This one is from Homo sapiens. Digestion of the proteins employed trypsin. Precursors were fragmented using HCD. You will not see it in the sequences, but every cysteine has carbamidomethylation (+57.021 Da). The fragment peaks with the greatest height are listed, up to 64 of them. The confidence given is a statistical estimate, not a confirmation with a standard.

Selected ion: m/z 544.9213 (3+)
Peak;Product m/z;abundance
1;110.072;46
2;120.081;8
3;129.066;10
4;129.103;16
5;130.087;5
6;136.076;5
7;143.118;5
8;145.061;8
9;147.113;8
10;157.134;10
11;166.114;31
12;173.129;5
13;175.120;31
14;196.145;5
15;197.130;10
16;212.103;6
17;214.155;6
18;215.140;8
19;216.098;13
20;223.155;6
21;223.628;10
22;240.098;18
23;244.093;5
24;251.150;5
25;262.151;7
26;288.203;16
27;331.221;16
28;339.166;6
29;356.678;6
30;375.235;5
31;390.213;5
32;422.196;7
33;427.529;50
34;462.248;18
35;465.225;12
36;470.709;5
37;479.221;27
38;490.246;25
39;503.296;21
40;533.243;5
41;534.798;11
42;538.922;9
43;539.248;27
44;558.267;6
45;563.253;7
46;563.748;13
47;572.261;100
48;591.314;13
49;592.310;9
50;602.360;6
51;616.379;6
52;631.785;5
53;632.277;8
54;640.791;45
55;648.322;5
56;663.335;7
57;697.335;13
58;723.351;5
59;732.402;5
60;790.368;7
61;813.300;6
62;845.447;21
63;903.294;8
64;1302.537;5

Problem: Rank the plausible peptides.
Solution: [Gln->pyro-Glu]-QQLHWNMHEDRR [very strong]

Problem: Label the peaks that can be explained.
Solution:
y8^2+ 572.261
y9^3+ 427.529
imm(H) 110.072
y9^2+ 640.791
y1 175.120
y2^2+ 166.114
y7^2+ 479.221
p-NH3^3+ 539.248
b4 490.246
b2 240.098
a4 462.248
y2 331.221
y8-NH3^2+ 563.748
y10^2+ 697.335
y10^3+ 465.225
y3^2+ 223.628
p-H2O^3+ 538.922
y9-NH3^2+ 632.277
y6^2+ 422.196
b6 790.368
y8-H2O^2+ 563.253
y4-NH3 558.267
y5^2+ 356.678
a2 212.103
internal-LH-CO 223.155
internal-LH 251.150
y7-NH3^2+ 470.709
b10 1302.537
y9-H2O^2+ 631.785